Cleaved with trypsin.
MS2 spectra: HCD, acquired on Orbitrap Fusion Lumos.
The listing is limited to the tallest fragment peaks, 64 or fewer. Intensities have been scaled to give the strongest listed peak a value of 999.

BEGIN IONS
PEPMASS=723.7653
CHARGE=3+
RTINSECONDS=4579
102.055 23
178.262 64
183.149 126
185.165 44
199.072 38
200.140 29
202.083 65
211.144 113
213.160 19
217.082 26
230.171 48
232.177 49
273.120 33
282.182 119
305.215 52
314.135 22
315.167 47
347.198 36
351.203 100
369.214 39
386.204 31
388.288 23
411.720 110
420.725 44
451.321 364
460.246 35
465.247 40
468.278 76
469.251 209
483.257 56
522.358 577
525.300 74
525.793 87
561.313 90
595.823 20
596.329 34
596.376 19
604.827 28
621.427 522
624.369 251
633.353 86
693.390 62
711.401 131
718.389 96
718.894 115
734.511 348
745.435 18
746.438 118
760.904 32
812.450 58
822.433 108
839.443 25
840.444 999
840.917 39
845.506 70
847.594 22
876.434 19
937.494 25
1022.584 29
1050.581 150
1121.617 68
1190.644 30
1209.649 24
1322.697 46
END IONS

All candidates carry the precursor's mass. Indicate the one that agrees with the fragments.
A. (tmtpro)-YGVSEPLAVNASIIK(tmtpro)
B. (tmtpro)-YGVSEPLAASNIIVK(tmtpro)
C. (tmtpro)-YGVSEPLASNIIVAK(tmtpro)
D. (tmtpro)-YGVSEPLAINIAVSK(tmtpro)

C; (tmtpro)-YGVSEPLASNIIVAK(tmtpro). b and y ions with a match: 9 for A, 9 for B, 14 for C and 9 for D.

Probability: 99%
Peak identities: 451.321 y1, 522.358 y2, 621.427 y3, 734.511 y4, 847.594 y5, 468.278 b1, 525.300 b2, 624.369 b3, 711.401 b4, 840.444 b5, 937.494 b6, 1050.581 b7, 1121.617 b8, 1322.697 b10, 693.390 b4-H2O, 822.433 b5-H2O, 1190.644 b9-H2O, 596.376 a3, 812.450 a5, 1022.584 a7, 183.149 PL-CO internal, 185.165 IV-CO internal, 199.072 SE-H2O internal, 202.083 SN internal, 211.144 PL internal, 213.160 IV internal, 217.082 SE internal, 273.120 ASN internal, 282.182 PLA internal, 314.135 SEP internal, 315.167 SNI internal, 369.214 PLAS internal, 386.204 LASN internal, 483.257 PLASN internal, 102.055 imm E, 305.215 tag ion